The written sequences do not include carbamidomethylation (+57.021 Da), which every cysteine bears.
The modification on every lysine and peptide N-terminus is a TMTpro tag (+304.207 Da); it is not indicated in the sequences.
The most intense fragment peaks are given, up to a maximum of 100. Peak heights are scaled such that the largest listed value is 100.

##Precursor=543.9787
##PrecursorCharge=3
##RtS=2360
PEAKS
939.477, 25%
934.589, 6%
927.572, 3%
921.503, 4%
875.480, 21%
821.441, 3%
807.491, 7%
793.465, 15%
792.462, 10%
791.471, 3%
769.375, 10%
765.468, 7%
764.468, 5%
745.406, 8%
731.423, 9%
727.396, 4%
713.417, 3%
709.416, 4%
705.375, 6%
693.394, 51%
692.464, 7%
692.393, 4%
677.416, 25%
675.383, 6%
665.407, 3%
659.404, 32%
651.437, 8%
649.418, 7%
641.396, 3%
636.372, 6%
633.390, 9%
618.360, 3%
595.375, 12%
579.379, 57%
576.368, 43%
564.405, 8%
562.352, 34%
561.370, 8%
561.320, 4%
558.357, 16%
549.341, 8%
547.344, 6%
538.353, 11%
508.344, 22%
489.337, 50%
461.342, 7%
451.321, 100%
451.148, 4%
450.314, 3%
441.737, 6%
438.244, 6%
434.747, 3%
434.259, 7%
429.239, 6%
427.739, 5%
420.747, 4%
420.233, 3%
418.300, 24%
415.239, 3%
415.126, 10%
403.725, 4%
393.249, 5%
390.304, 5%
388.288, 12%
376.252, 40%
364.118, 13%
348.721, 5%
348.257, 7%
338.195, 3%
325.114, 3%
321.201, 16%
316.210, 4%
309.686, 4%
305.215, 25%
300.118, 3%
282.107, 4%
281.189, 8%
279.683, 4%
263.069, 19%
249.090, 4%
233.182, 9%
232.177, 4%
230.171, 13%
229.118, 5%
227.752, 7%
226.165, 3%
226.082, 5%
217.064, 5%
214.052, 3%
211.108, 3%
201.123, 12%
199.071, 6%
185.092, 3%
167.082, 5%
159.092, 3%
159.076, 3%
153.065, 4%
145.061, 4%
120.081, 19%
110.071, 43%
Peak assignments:
451.321	y1 +K
226.165	y1(2+)
508.344	y2 +G
595.375	y3 +S
709.416	y4 +N
418.300	b1 +L
549.341	b2 +M
636.372	b3 +S
693.394	b4 +G
792.462	b5 +V
921.503	b6 +E
692.393	y4-NH3
821.441	y5-NH3
618.360	b3-H2O
675.383	b4-H2O
390.304	a1
764.468	a5
305.215	intact tag
Proposed peptide: LMSGVENSGK
Probability correct: 0.99
Not ruled out: nothing close
PTMs: only the fixed ones; Calculated mass: 1628.9053 Da; Precursor mass error: +5.5 ppm; Share of listed intensity explained: 26%; Bonds covered: 9 of 9; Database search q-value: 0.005; Observed mass: 1628.914 Da; Stretches of unproven order: none

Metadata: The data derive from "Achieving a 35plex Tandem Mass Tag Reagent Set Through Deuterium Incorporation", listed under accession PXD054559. Taxon: Homo sapiens. The sample: material: cells. Digested with trypsin. The spectra were recorded with HCD fragmentation.